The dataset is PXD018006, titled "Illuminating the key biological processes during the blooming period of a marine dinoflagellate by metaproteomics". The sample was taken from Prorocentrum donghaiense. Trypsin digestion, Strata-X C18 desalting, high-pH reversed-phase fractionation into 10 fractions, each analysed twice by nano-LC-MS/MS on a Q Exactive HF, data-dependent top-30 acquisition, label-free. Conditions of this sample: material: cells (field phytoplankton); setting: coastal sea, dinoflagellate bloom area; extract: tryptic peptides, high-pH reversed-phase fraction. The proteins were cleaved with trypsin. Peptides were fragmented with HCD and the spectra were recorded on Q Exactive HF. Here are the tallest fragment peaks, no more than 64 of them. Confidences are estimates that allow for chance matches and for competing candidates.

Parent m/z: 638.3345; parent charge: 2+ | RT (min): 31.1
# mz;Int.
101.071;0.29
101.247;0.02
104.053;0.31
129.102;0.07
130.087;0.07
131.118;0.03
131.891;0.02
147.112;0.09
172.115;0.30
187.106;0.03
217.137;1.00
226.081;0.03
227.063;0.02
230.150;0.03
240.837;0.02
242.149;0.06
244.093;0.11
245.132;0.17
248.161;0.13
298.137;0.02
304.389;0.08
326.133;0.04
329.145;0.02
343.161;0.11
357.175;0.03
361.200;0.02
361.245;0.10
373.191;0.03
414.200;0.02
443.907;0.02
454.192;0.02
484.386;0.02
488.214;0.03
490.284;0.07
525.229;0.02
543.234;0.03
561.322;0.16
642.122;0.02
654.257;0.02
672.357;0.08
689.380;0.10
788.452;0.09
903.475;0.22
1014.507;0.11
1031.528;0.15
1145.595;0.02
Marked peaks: {"101.071": "immonium Q", "104.053": "immonium M", "129.102": "y1-H2O", "130.087": "y1-NH3", "147.112": "y1", "217.137": "a2", "230.150": "y2-H2O", "242.149": "int LQ", "244.093": "int QD", "245.132": "b2", "248.161": "y2", "329.145": "int QAE", "343.161": "int QDV", "357.175": "int LQD", "361.245": "y3", "373.191": "b3", "414.200": "int DVQA", "488.214": "b4", "490.284": "y4", "561.322": "y5", "672.357": "y6-NH3", "689.380": "y6", "788.452": "y7", "903.475": "y8", "1014.507": "y9-NH3", "1031.528": "y9"}
Best hit: MLQDVQAELTK, 0.99
Molecular formula: C54H94N14O19S; Calculated monoisotopic mass: 1274.6540 Da; Mass error: +0.3 ppm; Bond coverage: 9 of 10; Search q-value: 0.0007; Source protein: Uncharacterized protein (PCOR1329_LOCUS78555, A0ABN9XTB9)